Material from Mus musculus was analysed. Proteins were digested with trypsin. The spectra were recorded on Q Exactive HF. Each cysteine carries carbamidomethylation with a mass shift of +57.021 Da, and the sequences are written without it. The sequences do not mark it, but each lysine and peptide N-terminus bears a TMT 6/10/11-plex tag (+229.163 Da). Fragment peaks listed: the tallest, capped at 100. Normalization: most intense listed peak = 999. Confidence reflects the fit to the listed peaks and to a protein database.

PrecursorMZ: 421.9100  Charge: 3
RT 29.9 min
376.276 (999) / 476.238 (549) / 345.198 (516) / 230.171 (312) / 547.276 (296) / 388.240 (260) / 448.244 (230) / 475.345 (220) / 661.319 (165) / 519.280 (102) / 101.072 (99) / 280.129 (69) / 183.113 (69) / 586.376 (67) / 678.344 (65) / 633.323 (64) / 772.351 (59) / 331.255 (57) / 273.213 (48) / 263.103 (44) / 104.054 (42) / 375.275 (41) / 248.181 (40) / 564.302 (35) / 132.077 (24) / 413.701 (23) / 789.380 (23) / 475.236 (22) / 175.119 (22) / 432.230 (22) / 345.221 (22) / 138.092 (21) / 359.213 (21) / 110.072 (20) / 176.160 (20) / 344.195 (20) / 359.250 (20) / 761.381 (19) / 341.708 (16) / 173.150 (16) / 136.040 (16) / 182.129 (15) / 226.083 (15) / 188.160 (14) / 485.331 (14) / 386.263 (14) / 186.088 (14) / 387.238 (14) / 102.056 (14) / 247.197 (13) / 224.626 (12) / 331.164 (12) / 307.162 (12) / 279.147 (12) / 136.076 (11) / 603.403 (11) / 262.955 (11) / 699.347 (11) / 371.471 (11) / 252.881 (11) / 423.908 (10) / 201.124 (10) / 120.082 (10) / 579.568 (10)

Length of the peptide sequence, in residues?
Residue count: 7.

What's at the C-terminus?
Residue: lysine (K).

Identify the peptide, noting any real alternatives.
1) DMANQVK (0.99)

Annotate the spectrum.
* 376.276 = y1
* 475.345 = y2
* 603.403 = y3
* 345.198 = b1
* 476.238 = b2
* 547.276 = b3
* 661.319 = b4
* 789.380 = b5
* 359.250 = y1-NH3
* 586.376 = y3-NH3
* 772.351 = b5-NH3
* 448.244 = a2
* 519.280 = a3
* 633.323 = a4
* 761.381 = a5
* 186.088 = int AN
* 101.072 = imm(Q)
* 104.054 = imm(M)
* 230.171 = cleaved tag

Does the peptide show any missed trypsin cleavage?
Missed sites: 0.